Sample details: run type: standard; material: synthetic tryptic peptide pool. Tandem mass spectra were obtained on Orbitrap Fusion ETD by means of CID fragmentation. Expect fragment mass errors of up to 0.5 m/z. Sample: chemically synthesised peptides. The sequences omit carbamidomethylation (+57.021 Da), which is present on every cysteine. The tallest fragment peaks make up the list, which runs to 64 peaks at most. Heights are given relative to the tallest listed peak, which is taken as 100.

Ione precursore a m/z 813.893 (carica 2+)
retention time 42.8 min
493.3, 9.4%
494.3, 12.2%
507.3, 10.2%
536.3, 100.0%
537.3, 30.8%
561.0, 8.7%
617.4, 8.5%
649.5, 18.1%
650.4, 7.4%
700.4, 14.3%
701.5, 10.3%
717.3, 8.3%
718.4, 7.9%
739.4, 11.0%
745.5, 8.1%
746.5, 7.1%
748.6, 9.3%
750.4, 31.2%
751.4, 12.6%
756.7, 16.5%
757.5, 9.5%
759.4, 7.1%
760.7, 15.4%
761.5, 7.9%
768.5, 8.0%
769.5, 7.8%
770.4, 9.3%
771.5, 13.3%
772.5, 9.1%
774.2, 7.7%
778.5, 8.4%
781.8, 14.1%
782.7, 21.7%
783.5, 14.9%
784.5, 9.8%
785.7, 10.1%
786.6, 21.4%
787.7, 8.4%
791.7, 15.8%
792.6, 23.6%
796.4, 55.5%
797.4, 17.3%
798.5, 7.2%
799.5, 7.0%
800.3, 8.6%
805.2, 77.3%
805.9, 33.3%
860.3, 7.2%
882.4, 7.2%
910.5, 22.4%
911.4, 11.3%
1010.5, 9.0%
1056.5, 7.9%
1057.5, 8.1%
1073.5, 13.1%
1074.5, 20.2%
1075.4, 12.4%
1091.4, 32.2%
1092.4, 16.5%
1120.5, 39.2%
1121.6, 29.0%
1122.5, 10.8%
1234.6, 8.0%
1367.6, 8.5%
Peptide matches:
1. MFNNPICTLPTYR - 0.99
Modified residues: only the fixed ones
Formula: C72H111N19O20S2
Calculated monoisotopic mass: 1625.7694 Da
Matched intensity: 50%
Neutral mass: 1625.771 Da
Annotated peaks: y_4 = 536.3 | y_5 +L = 649.5 | y_6 +T = 750.4 | y_7 +C = 910.5 | y_9 +PI = 1120.5 | y_9 2+ = 561.0 | y_10 +N = 1234.6 | y_12 2+ +FN = 748.6 | b_4 = 507.3 | b_6 +PI = 717.3 | b_9 +CTL = 1091.4 | b_7-NH3 = 860.3 | b_9-H2O = 1073.5 | b_9-NH3 = 1074.5 | parent-H2O 2+ = 805.2 | y_4 isotope = 537.3 | y_5 isotope = 650.4 | y_6 isotope = 751.4 | y_7 isotope = 911.4 | b_9-NH3 isotope = 1075.4 | b_9 isotope = 1092.4 | y_9 isotope = 1121.6